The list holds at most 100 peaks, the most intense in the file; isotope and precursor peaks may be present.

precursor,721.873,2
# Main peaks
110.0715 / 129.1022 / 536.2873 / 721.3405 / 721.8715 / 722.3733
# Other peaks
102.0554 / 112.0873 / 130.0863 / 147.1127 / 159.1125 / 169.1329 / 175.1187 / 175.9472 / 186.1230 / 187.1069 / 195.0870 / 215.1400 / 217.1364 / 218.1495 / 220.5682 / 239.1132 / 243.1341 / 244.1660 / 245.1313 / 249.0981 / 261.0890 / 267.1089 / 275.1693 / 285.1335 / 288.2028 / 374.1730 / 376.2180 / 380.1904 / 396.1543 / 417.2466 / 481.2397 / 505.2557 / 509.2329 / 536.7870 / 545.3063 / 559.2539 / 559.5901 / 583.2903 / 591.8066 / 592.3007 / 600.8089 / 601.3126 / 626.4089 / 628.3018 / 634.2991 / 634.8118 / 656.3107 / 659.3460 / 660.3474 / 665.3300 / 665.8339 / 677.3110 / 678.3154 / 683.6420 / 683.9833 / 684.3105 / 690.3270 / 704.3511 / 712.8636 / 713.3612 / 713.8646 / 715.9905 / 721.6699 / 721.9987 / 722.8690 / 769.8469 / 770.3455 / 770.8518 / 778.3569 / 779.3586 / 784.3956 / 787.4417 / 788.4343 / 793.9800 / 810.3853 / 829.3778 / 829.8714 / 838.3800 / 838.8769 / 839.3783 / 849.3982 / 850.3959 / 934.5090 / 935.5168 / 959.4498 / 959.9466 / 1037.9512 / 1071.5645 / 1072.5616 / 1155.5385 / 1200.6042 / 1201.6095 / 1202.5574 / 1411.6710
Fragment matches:
m/z 175.1187: y1+
m/z 288.2028: y2+
m/z 417.2466: y3+
m/z 545.3063: y4+
m/z 659.3460: y5+
m/z 787.4417: y6+
m/z 934.5090: y7+
m/z 1071.5645: y8+
m/z 536.2873: y8++
m/z 1200.6042: y9+
m/z 600.8089: y9++
m/z 665.3300: y10++
m/z 243.1341: b2+
m/z 509.2329: b4+
m/z 656.3107: b5+
m/z 784.3956: b6+
m/z 1155.5385: b9+
m/z 634.8118: b10++
m/z 591.8066: y9-H2O++
m/z 592.3007: y9-NH3++
m/z 215.1400: a2+
m/z 481.2397: a4+
m/z 712.8636: precursor-H2O++
m/z 713.3612: precursor-NH3++
m/z 721.8715: precursor++
m/z 239.1132: internal EH-CO
m/z 249.0981: internal EH-H2O
m/z 267.1089: internal EH
m/z 285.1335: internal HF
m/z 102.0554: immonium E
m/z 110.0715: immonium H
m/z 112.0873: immonium R-NH3
m/z 536.7870: y8++ M+1
m/z 601.3126: y9++ M+1
m/z 660.3474: y5+ M+1
m/z 665.8339: y10++ M+1
m/z 713.8646: precursor-NH3++ M+1
m/z 722.3733: precursor++ M+1
m/z 722.8690: precursor++ M+2
m/z 935.5168: y7+ M+1
m/z 1072.5616: y8+ M+1
m/z 1201.6095: y9+ M+1
Interpretation: LEEHFKNQELR 99%
PTMs: none
Elemental formula: C63H99N19O20
Monoisotopic mass: 1441.7314 Da
Explained intensity: 60%
Backbone bonds with an ion: 10 of 10
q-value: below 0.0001
Source protein: Importin-5 (IPO5, O00410)
Species: Homo sapiens
Neutral mass: 1441.731 Da
Order taken from the database: none

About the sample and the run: The sample was taken from Homo sapiens. Experimental condition: strain: HEK293; material: cell lysate; extract: GFP-Trap affinity pull-down. The protease used was trypsin. Acquired on Q Exactive HF-X with HCD.